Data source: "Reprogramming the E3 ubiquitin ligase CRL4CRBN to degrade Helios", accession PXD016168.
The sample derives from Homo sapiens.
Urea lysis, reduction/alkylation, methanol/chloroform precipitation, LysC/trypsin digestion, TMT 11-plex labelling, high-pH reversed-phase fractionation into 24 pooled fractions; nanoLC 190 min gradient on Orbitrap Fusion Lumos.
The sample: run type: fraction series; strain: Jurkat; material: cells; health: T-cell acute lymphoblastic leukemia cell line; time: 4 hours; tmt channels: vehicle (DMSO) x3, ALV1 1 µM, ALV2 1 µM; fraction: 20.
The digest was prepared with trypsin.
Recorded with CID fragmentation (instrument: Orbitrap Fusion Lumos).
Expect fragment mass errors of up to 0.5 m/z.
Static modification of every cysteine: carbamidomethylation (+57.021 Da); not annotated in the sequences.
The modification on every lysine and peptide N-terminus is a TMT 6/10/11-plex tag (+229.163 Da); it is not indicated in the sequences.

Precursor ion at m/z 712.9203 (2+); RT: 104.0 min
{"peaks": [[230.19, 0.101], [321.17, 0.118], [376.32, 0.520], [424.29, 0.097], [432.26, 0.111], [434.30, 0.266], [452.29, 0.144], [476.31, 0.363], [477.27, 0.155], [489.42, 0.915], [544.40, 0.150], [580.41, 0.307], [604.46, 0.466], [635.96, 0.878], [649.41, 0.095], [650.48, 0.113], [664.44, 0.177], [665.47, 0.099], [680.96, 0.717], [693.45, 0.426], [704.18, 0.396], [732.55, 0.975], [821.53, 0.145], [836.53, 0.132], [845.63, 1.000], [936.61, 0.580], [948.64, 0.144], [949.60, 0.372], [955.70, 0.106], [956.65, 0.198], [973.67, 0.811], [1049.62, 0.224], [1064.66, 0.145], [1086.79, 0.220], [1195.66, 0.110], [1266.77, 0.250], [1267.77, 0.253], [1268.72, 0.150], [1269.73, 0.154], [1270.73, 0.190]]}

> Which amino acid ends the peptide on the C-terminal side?
K, that is, lysine.

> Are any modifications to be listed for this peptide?
Yes, the peptide is modified: oxidation on M1.

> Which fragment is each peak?
376.32 -> y1 +K, 489.42 -> y2 +L, 693.45 -> y4 +GF, 821.53 -> y5 +Q, 604.46 -> b3 +M(ox)LN, 732.55 -> b4 +Q, 936.61 -> b6 +GF, 1049.62 -> b7 +L, 704.18 -> precursor-H2O++

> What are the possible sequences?
M(ox)LNQGFLK
Match probability: 99%

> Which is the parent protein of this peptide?
F-box only protein 28 (FBXO28, Q9NVF7), residues 101 to 108.

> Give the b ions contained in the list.
b3, b4, b6 and b7.

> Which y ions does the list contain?
y1, y2, y4 and y5.